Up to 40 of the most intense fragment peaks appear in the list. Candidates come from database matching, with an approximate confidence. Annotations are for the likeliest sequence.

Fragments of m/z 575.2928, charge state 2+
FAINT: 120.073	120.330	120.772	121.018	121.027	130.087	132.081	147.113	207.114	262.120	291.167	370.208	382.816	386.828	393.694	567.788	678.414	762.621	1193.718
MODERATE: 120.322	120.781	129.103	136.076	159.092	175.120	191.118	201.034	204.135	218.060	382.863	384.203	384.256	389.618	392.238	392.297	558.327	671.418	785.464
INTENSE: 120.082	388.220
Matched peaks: y1 +K = 147.113, y2 +G = 204.135, y3 +S = 291.167, y4 +P = 388.220, y6 +GL = 558.327, b2 +GC[+57.0215] = 218.060, y1-H2O = 129.103, y1-NH3 = 130.087, y4-H2O = 370.208, internal-FN = 262.120, immonium F = 120.082
Leading candidate: GC[+57.0215]FNIGLPSGK (very high)
Modifications: carbamidomethylation on C2 | Calculated monoisotopic mass: 1148.5648 Da | Share of listed intensity explained: 52% | Bond coverage: 6 of 10

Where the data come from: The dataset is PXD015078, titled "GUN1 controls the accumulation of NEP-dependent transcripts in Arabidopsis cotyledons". The sample derives from Arabidopsis thaliana. Conditions of this sample: strain: Col-0; genotype: wild type; material: seedlings (cotyledons); treatment: lincomycin; time: 6 days after sowing; extract: soluble protein fraction. Protease used: trypsin. Which instrument? Q Exactive.